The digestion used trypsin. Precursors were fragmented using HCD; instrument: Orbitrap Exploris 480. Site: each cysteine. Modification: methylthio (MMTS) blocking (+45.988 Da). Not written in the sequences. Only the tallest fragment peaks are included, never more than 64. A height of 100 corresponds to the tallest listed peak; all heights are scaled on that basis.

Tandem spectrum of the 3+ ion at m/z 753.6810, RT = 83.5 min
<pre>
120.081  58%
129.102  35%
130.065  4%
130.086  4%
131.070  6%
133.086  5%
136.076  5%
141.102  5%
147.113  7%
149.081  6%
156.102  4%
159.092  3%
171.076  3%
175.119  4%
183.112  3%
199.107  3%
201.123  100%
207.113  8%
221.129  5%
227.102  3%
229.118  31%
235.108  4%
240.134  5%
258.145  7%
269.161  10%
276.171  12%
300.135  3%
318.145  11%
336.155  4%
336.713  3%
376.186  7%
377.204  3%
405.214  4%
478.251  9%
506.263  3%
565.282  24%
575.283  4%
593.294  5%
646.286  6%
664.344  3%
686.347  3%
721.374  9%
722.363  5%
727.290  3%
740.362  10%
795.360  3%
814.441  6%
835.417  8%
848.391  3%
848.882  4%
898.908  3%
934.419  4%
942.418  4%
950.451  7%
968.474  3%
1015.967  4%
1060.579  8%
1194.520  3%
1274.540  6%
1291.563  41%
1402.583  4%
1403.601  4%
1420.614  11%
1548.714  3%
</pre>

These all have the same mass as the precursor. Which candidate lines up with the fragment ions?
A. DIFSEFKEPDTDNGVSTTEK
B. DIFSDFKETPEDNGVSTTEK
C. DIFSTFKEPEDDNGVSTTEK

Candidate C. b and y ions that find a matching peak: 13 for A, 13 for B and 20 for C.

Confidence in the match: 99%
Explained peaks:
* 120.081 = immonium F
* 129.102 = y1-18
* 130.086 = y1-17
* 147.113 = y1
* 199.107 = internal EP-28
* 201.123 = a2
* 207.113 = internal FS-28
* 227.102 = internal EP
* 229.118 = b2
* 235.108 = internal FS
* 258.145 = y2-18
* 276.171 = internal FK
* 318.145 = internal FST-18
* 336.155 = internal FST
* 376.186 = b3
* 377.204 = y3
* 405.214 = internal FKE
* 478.251 = y4
* 506.263 = internal TFKE
* 565.282 = y5
* 646.286 = y12^2+
* 664.344 = y6
* 721.374 = y7
* 835.417 = y8
* 848.391 = y15^2+
* 898.908 = y16^2+
* 942.418 = y17^2+
* 950.451 = y9
* 968.474 = b8
* 1015.967 = y18^2+
* 1194.520 = y11
* 1274.540 = y12-17
* 1291.563 = y12
* 1402.583 = y13-18
* 1403.601 = y13-17
* 1420.614 = y13
* 1548.714 = y14